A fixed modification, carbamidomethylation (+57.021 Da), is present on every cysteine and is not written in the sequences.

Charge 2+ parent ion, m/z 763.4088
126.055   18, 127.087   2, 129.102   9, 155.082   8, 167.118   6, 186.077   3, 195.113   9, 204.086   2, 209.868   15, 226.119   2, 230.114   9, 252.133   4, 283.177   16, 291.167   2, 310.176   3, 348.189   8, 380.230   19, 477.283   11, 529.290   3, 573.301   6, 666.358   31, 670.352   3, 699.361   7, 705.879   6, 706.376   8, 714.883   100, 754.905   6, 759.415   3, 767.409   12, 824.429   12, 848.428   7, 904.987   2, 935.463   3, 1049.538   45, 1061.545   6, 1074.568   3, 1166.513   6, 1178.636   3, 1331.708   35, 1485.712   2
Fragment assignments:
* 291.167 = y3
* 348.189 = y4
* 573.301 = y6
* 670.352 = y7
* 767.409 = y8
* 824.429 = y9
* 1049.538 = y11
* 1331.708 = y14
* 666.358 = y14^2
* 714.883 = y15^2
* 195.113 = b2
* 477.283 = b5
* 759.415 = b8
* 1178.636 = b12
* 129.102 = y1-18
* 935.463 = y10-17
* 705.879 = y15-18^2
* 706.376 = y15-17^2
* 167.118 = a2
* 754.905 = precursor-17^2
* 127.087 = int PG-28
* 155.082 = int PG
* 226.119 = int PQ
* 252.133 = int PPG
* 283.177 = int PGK
* 380.230 = int PPGK
First choice: PPPGKPQGPPPQGGSK
Estimated confidence: very strong
Not ruled out: none found
Mods: none; Molecular formula: C68H108N20O20; Theoretical neutral mass: 1524.8049 Da; Precursor error: -1.2 ppm; Explained intensity: 81%; Protein: Basic salivary proline-rich protein 2 (PRB2, P02812); Order not shown by the fragments: P3-K5, P6-Q7, P11-Q12, G14-K16

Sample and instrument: The sample comes from Homo sapiens. Experimental condition: material: stimulated saliva; extract: LysC and trypsin digest; method: nano-LC C18 reversed phase, Q Exactive HF, top12 DDA HCD. Dissociation method: HCD.